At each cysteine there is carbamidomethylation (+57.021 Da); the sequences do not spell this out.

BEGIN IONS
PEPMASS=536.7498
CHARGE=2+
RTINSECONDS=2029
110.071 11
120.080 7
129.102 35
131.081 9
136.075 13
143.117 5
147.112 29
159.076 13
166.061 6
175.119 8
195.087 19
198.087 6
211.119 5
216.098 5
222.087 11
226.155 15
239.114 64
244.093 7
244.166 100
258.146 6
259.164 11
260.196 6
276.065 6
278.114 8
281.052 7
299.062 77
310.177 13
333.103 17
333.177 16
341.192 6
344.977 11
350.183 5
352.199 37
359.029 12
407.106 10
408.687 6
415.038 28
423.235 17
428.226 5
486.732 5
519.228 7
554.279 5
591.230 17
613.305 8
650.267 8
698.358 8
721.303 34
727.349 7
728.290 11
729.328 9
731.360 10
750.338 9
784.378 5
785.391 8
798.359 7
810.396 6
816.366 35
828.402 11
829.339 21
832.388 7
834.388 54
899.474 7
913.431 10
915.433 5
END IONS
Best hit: THLAMCDPK
Match confidence: very high
PTMs: only the fixed ones | Monoisotopic mass: 1071.4841 Da | Precursor error: +0.8 ppm | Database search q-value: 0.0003 | Source protein: Uncharacterized protein (g.4972, A0A1B6FLB9) | Residues: 38-46 | Cleavage: one end was not made by the enzyme | Order not fixed by the main ion series: T1-H2, C6-D7
Explained peaks: 147.112: y1 +K; 244.166: y2 +P; 519.228: y4 +CD; 650.267: y5 +M; 721.303: y6 +A; 834.388: y7 +L; 239.114: b2 +TH; 352.199: b3 +L; 423.235: b4 +A; 554.279: b5 +M; 829.339: b7 +CD; 129.102: y1-H2O; 226.155: y2-H2O; 816.366: y7-H2O; 408.687: y7-H2O^2; 211.119: a2; 276.065: CD internal; 407.106: MCD internal; 110.071: Imm-H

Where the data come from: Proteins were proteolysed with trypsin. Acquired on Orbitrap Fusion Lumos.